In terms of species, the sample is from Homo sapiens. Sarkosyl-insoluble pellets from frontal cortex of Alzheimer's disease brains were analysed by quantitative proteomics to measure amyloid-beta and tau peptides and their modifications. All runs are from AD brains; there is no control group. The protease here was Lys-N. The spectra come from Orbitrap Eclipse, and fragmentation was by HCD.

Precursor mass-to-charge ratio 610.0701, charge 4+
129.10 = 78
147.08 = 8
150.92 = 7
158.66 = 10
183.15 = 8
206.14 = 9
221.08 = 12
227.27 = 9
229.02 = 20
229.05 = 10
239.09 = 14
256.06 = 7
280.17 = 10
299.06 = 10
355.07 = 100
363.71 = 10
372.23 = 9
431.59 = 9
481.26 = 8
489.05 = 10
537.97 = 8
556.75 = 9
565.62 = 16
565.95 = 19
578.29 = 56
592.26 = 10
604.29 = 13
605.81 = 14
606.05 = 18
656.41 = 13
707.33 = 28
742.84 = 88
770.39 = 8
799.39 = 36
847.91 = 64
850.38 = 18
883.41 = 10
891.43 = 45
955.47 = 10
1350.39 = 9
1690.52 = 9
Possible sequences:
1) KGQLTKSPLAQMEEERREHVA | 90%
Modifications: none
Formula: C102H173N33O34S
Calculated mass: 2436.2543 Da
Cleavages seen: 7 of 20
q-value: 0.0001
Source protein: Septin-7 (SEPTIN7, Q16181)
Position in protein: 328-348
Neutral mass: 2436.251 Da
Annotation: 742.84 (y12++), 847.91 (y14++), 891.43 (y15++), 799.39 (y13++), 707.33 (y11++), 565.62 (y14+++), 605.81 (p-NH3++++), 656.41 (b6), 955.47 (y16++), 363.71 (b7-NH3++), 372.23 (b7++), 770.39 (y20+++)